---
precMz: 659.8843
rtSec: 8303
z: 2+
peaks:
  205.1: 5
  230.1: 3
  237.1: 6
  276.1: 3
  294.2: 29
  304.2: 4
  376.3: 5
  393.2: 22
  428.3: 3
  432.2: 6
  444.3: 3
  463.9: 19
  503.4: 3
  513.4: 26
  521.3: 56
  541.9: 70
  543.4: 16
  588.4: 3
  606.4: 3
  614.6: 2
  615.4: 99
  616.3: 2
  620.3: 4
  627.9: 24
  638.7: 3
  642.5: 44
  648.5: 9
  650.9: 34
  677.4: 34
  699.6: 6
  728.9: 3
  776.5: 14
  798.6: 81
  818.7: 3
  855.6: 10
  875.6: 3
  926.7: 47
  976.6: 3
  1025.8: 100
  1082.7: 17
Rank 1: (tmt)-ITVVGVGAVGM(ox)A (secure, 99%)
Molecular formula: C55[13C]4H104N13[15N]O17S
Calculated monoisotopic mass: 1317.7529 Da
Error: +0.9 ppm
Intensity explained: 66%
Bonds covered: 10 of 11
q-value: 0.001
From protein: L-lactate dehydrogenase A chain (LDHA, P00338)
Location: 23-34
Protein's organism: Homo sapiens
Termini: one end was not made by the enzyme
Order not shown by the fragments: M11-A12
Peak identities:
y2 237.1
y3-H2O 276.1
y3 294.2
y4-NH3 376.3
y4 393.2
b2 444.3
y6-H2O 503.4
y6 521.3
b3 543.4
a4 614.6
y7 620.3
b4 642.5
precursor-H2O²⁺ 650.9
y8 677.4
b5 699.6
y9 776.5
b6 798.6
b7 855.6
y10 875.6
b8 926.7
y11 976.6
b9 1025.8
b10 1082.7

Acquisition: The origin of the sample is Homo sapiens. The protease used was trypsin. Which instrument and fragmentation? Orbitrap Fusion Lumos and CID. Fragment tolerance: 0.5 m/z.